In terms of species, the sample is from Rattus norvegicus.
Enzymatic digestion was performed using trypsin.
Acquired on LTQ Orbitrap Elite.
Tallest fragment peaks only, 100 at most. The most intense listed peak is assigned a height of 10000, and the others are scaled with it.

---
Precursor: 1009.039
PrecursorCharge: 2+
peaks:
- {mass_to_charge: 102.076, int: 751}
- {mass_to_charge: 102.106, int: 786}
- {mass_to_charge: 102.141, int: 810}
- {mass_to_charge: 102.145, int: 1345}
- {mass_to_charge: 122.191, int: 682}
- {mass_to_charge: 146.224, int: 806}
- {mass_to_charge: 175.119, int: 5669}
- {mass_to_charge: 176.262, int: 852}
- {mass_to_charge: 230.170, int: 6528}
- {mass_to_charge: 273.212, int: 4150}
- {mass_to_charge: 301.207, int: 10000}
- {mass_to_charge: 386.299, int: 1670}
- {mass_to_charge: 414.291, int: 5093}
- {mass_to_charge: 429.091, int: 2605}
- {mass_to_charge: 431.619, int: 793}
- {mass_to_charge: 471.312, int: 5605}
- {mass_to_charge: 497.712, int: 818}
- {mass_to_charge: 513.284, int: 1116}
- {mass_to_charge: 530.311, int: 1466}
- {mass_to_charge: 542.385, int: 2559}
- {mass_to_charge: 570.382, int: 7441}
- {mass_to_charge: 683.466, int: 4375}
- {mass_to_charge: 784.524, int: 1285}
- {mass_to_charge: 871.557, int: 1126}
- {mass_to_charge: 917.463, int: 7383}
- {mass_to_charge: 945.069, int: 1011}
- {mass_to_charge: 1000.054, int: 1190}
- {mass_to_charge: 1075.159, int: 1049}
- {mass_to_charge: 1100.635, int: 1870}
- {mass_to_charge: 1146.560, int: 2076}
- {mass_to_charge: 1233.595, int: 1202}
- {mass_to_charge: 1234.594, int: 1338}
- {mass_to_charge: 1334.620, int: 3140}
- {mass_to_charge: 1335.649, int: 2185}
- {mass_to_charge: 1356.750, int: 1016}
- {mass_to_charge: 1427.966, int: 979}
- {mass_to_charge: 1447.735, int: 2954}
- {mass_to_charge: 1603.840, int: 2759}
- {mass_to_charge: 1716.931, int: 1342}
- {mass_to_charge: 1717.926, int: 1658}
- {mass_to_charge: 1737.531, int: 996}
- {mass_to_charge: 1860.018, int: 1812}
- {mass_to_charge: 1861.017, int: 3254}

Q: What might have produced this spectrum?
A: (tmt)-AIGVLTSGGDAQGMNAAVR (high)

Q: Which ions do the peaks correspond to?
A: 175.119 y1; 530.311 y5; 917.463 y9; 1334.620 y14; 301.207 b1; 414.291 b2; 471.312 b3; 570.382 b4; 683.466 b5; 784.524 b6; 871.557 b7; 1100.635 b10; 1356.750 b13; 513.284 y5-NH3; 273.212 a1; 386.299 a2; 542.385 a4; 230.170 cleaved tag

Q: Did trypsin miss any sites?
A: Count: 0.